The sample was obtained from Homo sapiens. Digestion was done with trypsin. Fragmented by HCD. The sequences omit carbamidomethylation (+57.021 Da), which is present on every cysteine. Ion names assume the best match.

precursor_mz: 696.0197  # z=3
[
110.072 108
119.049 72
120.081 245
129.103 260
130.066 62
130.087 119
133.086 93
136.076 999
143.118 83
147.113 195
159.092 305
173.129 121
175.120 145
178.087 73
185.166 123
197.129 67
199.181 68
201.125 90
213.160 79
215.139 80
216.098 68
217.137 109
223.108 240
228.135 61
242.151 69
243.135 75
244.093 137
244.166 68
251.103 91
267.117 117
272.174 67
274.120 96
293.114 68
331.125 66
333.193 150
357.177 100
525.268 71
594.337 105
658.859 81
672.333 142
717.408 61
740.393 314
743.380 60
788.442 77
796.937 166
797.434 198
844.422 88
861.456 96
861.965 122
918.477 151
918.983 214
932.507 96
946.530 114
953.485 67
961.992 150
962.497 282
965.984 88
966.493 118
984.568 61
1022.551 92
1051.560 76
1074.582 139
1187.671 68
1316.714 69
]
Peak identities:
* 147.113 = y1
* 333.193 = y2
* 946.530 = y7
* 1074.582 = y8
* 1187.671 = y9
* 594.337 = y9 2+
* 1316.714 = y10
* 658.859 = y10 2+
* 740.393 = y11 2+
* 796.937 = y12 2+
* 861.456 = y13 2+
* 918.477 = y14 2+
* 961.992 = y15 2+
* 251.103 = b2
* 129.103 = y1-H2O
* 130.087 = y1-NH3
* 953.485 = y15-NH3 2+
* 223.108 = a2
* 215.139 = internal EL-CO
* 216.098 = internal NE-CO
* 242.151 = internal LQ
* 243.135 = internal EL
* 244.093 = internal NE
* 293.114 = internal YE
* 331.125 = internal SNE
* 357.177 = internal NEL
* 136.076 = imm(Y)
* 159.092 = imm(W)
* 797.434 = y12 2+ M+1
* 861.965 = y13 2+ M+1
* 918.983 = y14 2+ M+1
* 962.497 = y15 2+ M+1
Peptide call: YSNELYELQASRWLWK
Estimated confidence: 99%
Mods: none | Formula: C98H140N24O27 | Calculated mass: 2085.0320 Da | Error: +2.5 ppm | Intensity explained: 64% | Cleavages seen: 11 of 15 | Protein match: Host cell factor 2 (HCFC2, Q9Y5Z7) | Protein positions: 96-111 | Measured neutral mass: 2085.037 Da | Order not fixed by the main ion series: A10-L14